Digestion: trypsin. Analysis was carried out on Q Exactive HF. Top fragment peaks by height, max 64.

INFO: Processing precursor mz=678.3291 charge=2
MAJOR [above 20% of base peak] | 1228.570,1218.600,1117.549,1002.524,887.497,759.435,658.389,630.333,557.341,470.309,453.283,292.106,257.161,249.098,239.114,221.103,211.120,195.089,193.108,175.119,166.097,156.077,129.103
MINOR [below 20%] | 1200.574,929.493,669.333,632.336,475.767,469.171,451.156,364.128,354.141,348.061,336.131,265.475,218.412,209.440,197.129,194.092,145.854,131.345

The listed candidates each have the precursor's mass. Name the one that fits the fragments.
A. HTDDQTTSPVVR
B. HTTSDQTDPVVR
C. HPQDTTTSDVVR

A. Count of matched b and y ions: 12 for A, 5 for B and 2 for C.

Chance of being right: 99%
Peak identities:
- 175.12: y1
- 197.13: internal PV
- 211.12: a2
- 221.10: b2-H2O
- 239.11: b2
- 257.16: y2-NH3
- 336.13: b3-H2O
- 354.14: b3
- 451.16: b4-H2O
- 453.28: y4-NH3
- 469.17: b4
- 470.31: y4
- 557.34: y5
- 658.39: y6
- 669.33: parent-H2O 2+
- 759.44: y7
- 887.50: y8
- 1002.52: y9
- 1117.55: y10
- 1218.60: y11